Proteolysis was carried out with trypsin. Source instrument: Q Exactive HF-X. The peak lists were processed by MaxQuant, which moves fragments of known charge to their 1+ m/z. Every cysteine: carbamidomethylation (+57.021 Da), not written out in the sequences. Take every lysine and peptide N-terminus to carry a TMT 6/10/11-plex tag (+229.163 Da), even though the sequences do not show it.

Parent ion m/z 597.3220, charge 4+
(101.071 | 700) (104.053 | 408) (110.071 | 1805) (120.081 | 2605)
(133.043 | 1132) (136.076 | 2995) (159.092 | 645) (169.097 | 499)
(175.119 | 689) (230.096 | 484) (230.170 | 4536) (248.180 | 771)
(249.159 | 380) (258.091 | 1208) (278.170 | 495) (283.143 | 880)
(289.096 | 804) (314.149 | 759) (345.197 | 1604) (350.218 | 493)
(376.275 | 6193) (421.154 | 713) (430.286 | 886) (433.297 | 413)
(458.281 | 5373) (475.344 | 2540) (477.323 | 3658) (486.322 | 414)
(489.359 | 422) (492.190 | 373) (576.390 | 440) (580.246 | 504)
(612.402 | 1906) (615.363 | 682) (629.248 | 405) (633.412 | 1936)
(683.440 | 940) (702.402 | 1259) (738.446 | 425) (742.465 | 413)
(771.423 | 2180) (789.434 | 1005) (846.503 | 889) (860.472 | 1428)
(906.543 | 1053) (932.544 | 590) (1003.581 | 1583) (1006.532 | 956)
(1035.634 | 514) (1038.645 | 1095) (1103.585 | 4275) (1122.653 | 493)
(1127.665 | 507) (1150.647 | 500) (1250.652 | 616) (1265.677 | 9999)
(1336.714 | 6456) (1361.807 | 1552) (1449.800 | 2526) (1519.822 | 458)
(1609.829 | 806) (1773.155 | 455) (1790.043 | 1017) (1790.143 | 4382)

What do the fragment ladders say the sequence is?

With a charge of 4+, the precursor at m/z 597.3220 amounts to 2385.259 Da as a neutral molecule.

y-ion series, C-terminus onward, starting at 19.018 (water plus a proton):
y1 376.275: +357.257 = K(+229.16)
y2 475.344: +99.069 = V
y3 612.402: +137.058 = H
y4 683.440: +71.038 = A
y5 846.503: +163.063 = Y
y6 1006.532: +160.029 = C(+57.02)
y7 1103.585: +97.053 = P
y8 1250.652: +147.067 = F
Final y -> MH+: 1135.61 = unidentified residues

b ladder from the N-terminus, baseline proton = 1.007:
b1 345.197: +344.190 = D with the terminal +229.16
b2 458.281: +113.084 = L/I
b4 702.402: +244.121 = perhaps F + P, or L/I + M (order unknown)
b5 789.434: +87.032 = S
b6 860.472: +71.038 = A

Across the two ladders, b 860.472 to the complement of y 1250.652: 276.15 = perhaps L/I + Y (order unknown)

From these steps alone: DL[gap 244.121]SA[gap 276.15]FPCYAHVK. Read L as L or I.

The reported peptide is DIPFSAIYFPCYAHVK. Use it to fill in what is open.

PF weighs 244.121, for the gap of 244.121.
IY weighs 276.147, for the gap of 276.15.
Calculated mass 2385.260 Da; observed 2385.259 Da.

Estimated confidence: 99%
Assigned peaks:
imm H 110.071
imm F 120.081
imm C(cam) 133.043
imm Y 136.076
internal PC-CO 230.096
cleaved tag 230.170
internal PC 258.091
b1 345.197
y1 376.275
internal PCY 421.154
a2 430.286
b2 458.281
y2 475.344
internal PCYA 492.190
y3 612.402
internal PCYAH 629.248
y4 683.440
b4 702.402
b5-H2O 771.423
b5 789.434
y5 846.503
b6 860.472
y6 1006.532
y7 1103.585
y8 1250.652
b9-H2O 1265.677